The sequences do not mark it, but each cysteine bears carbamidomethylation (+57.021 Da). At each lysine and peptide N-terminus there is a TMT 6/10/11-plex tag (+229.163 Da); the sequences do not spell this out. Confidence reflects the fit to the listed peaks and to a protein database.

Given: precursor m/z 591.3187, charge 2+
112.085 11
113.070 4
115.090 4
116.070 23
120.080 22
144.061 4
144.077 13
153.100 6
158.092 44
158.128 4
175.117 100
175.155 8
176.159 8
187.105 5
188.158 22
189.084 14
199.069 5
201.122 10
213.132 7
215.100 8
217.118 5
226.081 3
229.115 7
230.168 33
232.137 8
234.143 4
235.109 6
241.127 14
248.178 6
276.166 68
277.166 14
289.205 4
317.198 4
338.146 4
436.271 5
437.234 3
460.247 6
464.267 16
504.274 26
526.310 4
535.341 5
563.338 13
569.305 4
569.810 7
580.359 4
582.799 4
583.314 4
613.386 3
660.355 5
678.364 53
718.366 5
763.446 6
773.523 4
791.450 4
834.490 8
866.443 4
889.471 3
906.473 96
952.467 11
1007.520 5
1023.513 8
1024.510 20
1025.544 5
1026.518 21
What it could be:
- SFVDLDTR (0.99)
Mods: only the fixed ones | Formula: C49[13C]4H85N12[15N]O17 | Calculated monoisotopic mass: 1180.6291 Da | Intensity explained: 64% | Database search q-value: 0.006 | Observed mass: 1180.623 Da | Peptide ends: one end was not made by the enzyme
Peak labels: y1 at 175.117, b6 at 906.473, y2 at 276.166, b4 at 678.364, y1-NH3 at 158.092, whole tag at 230.168, y4 at 504.274, immonium F at 120.080, b2 at 464.267, b3 at 563.338, DL-CO internal at 201.122, VD internal at 215.100, DL internal at 229.115, a5 at 763.446, a3 at 535.341, a2 at 436.271, b4-H2O at 660.355, y6 at 718.366, VD-CO internal at 187.105, b7 at 1007.520, b5 at 791.450, p-NH3(2+) at 582.799, b1 at 317.198, a1 at 289.205

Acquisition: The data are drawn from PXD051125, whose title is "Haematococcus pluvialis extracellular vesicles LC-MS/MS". Protease for the digest: trypsin.